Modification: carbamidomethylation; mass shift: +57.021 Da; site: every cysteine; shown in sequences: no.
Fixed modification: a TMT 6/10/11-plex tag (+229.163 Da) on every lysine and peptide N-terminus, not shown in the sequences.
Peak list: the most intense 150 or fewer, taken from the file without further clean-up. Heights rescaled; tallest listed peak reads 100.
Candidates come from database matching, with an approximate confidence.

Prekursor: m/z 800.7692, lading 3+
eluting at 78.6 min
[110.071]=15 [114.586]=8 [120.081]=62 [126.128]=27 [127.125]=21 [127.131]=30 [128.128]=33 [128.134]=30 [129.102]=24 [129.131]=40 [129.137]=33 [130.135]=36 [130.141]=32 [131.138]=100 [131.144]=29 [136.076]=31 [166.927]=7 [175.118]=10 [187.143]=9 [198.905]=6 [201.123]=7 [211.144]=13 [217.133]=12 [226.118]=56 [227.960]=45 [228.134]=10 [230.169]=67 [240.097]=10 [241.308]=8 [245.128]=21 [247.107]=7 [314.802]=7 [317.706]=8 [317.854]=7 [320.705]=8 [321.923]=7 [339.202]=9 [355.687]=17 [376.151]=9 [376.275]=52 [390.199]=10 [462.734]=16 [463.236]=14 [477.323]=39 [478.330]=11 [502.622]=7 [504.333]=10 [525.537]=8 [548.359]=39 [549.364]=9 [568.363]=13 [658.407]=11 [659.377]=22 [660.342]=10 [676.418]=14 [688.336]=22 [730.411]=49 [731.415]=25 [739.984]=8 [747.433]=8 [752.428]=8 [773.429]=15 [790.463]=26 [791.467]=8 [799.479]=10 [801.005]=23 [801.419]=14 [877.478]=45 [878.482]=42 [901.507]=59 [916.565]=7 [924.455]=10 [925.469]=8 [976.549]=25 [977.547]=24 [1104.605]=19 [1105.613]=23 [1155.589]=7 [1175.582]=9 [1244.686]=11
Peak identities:
- F immonium, 120.08
- reporter, 126.13
- reporter, 127.13
- reporter, 127.13
- reporter, 128.13
- reporter, 128.13
- reporter, 129.13
- reporter, 129.14
- reporter, 130.14
- reporter, 130.14
- reporter, 131.14
- reporter, 131.14
- Y immonium, 136.08
- internal VQ, 228.13
- whole tag, 230.17
- y1, 376.28
- y2, 477.32
- y2 13C, 478.33
- y3, 548.36
- y3 13C, 549.36
- y4-H2O, 658.41
- b4, 659.38
- y4, 676.42
- b5, 730.41
- b5 13C, 731.42
- y5-NH3, 773.43
- y5, 790.46
- y5 13C, 791.47
- b6, 877.48
- b6 13C, 878.48
- b7, 976.55
- b7 13C, 977.55
- b8, 1104.61
- b8 13C, 1105.61
Ranked matches:
- LVGCAFVQYETINQATK | 0.99
PTMs: only the fixed ones
Theoretical neutral mass: 2399.2925 Da
Precursor mass error: -2.8 ppm
Observed mass: 2399.286 Da
Residues whose order the peaks leave open: L1-C4, Y9-I12

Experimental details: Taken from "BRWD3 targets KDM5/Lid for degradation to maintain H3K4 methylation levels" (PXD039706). Taxonomy: Drosophila melanogaster. The proteins were cleaved with trypsin. MS instrument: Orbitrap Fusion | fragmentation: HCD.